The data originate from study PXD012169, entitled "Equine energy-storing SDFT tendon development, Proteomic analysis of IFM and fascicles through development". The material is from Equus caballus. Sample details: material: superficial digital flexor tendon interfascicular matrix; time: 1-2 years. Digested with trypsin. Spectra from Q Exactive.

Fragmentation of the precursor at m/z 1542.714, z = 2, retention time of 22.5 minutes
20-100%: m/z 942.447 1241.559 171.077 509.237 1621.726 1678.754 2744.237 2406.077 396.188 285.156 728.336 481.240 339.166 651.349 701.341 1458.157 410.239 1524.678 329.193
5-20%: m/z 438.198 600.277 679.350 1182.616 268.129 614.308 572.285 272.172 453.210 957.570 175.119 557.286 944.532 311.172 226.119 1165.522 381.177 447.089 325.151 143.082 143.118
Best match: GLP(ox)GPP(ox)GAP(ox)GPQGFQGPPGEP(ox)GEP(ox)GASGPMGPR
Assignment confidence: 35%
Observed mass: 3083.413 Da
Matched peaks:
| m/z | ion |
|---|---|
| 143.082 | internal P(ox)G-CO |
| 143.118 | a2 |
| 171.077 | internal P(ox)G |
| 175.119 | y1 |
| 226.119 | internal PQ |
| 268.129 | internal P(ox)GP |
| 272.172 | y2 |
| 325.151 | internal GPP(ox)G |
| 329.193 | y3 |
| 339.166 | internal PP(ox)GA |
| 381.177 | internal P(ox)GPP(ox) |
| 396.188 | internal P(ox)GPQ |
| 438.198 | internal P(ox)GPP(ox)G |
| 453.210 | internal P(ox)GPQG |
| 509.237 | internal P(ox)GPP(ox)GA |
| 557.286 | y5 |
| 600.277 | internal P(ox)GPQGF |
| 614.308 | y6 |
| 701.341 | y7 |
| 942.447 | y10 |
| 1241.559 | y13 |
| 1524.678 | y16 |
| 1621.726 | y17 |
| 1678.754 | y18 |
| 2406.077 | y25 |
| 2744.237 | y29 |